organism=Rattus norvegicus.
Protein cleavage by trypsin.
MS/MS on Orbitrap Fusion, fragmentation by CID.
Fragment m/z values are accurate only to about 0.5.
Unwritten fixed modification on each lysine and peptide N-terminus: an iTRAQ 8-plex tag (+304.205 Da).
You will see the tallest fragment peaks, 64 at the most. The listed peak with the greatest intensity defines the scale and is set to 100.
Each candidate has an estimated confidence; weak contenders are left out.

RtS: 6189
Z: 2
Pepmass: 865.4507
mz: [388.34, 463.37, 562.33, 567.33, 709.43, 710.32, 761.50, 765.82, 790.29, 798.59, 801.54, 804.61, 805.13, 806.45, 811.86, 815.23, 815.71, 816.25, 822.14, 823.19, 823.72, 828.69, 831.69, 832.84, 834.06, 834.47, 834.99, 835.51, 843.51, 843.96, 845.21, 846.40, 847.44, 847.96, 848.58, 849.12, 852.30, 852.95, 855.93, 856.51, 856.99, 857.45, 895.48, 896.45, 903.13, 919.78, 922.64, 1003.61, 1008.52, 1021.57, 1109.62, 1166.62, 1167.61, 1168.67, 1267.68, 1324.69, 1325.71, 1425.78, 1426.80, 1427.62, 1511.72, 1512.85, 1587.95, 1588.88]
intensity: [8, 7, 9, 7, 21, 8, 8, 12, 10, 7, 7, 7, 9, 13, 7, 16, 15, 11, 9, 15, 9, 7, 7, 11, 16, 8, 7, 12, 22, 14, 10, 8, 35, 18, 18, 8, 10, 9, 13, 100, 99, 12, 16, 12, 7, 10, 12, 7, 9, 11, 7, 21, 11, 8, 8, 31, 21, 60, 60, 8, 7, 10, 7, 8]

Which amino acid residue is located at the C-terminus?
Arginine, i.e. R.

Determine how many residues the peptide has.
It has 14 residues.

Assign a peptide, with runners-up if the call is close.
TGTGTLSVFGMQAR (confidence 0.99)

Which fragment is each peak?
856.51 prec-H2O++
1324.69 y13
709.43 y6
1325.71 y13 isotope
1166.62 y11
895.48 y8
835.51 b6
922.64 b7
1167.61 y11 isotope
1021.57 b8
562.33 y5
1008.52 y9
1267.68 y12
710.32 y6 isotope
1109.62 y10
1003.61 b8-H2O
463.37 b2

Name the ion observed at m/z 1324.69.
m/z 1324.69 = y13; the last 13 residues (GTGTLSVFGMQAR), charge 1+.

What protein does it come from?
Thymidylate synthase (Tyms, P45352), residues 45 to 58.

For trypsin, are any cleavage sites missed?
Zero missed sites.